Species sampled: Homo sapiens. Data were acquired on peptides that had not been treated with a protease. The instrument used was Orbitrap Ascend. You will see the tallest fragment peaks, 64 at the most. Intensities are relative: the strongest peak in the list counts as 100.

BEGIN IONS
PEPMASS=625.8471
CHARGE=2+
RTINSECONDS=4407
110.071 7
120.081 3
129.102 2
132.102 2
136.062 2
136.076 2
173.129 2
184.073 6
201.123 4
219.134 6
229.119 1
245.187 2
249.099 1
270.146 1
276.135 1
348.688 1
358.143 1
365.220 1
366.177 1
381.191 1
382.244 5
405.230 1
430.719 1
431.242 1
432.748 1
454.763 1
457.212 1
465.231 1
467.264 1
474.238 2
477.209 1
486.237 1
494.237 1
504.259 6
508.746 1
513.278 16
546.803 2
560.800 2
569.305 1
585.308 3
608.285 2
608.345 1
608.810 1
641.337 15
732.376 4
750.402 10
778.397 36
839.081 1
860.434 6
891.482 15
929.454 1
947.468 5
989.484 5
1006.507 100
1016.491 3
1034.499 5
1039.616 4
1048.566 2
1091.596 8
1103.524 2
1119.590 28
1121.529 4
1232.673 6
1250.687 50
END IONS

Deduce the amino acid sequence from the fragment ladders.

With a charge of 2+, the precursor at m/z 625.8471 amounts to 1249.680 Da as a neutral molecule.

b series (read from the N-terminus; start 1.007, a proton):
b? 513.278: +512.271 = an unassigned stretch
b? 641.337: +128.059 = Q
b? 778.397: +137.060 = H
b? 891.482: +113.085 = L/I
b? 1006.507: +115.025 = D
b? 1119.590: +113.083 = L/I
From the final b ion to the whole peptide (MH+ minus water): 113.09 = L/I

Putting the steps together: <gap 512.271>QHLDLL. This is not a full sequence. Read L as L or I.

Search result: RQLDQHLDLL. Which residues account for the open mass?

512.271: RQLD, 512.271 by calculation
The peptide's calculated mass is 1249.678 Da.

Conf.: 99%
Fragment assignments: 132.102 (y1) | 245.187 (y2) | 513.278 (b4) | 641.337 (b5) | 778.397 (b6) | 891.482 (b7) | 1006.507 (b8) | 1119.590 (b9) | 381.191 (b6-NH3++) | 989.484 (b8-NH3) | 750.402 (a6) | 1091.596 (a9) | 1250.687 (parent) | 201.123 (LD-CO internal) | 229.119 (LD internal) | 366.177 (HLD internal) | 494.237 (LDQH internal) | 110.071 (imm H)